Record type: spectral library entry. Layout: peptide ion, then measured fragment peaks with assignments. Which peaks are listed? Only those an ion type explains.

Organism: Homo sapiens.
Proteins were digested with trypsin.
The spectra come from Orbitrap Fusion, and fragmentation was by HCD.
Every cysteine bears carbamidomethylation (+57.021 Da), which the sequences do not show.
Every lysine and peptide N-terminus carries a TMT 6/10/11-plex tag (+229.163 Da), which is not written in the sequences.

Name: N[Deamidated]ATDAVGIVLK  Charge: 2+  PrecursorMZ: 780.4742
<peaks>
	230.170/100 whole tag
	345.196/83 b1
	376.275/46 y1
	416.235/8 b2
	489.360/22 y2
	588.431/18 y3
	632.310/31 b4
	701.513/5 y4
	703.346/16 b5
	758.537/19 y5
	774.420/5 a6
	802.410/11 b6
	859.434/22 b7
	928.645/15 y7
	972.523/17 b8
	1071.586/12 b9
	1184.693/5 b10
	1215.756/23 y10
</peaks>
How sure: 99%

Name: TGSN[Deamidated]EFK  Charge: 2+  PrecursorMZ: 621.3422
<peaks>
	230.170/100 whole tag
	303.224/13 a1
	331.217/19 b1
	376.274/29 y1
	388.239/10 b2
	447.270/11 a3
	475.270/8 b3
	523.344/21 y2
	572.294/6 b4-H2O
	590.297/72 b4
	634.378/9 y3-H2O
	652.385/64 y3
	691.349/6 a5
	719.340/15 b5
	767.410/15 y4
	911.462/16 y6
</peaks>
How sure: 99%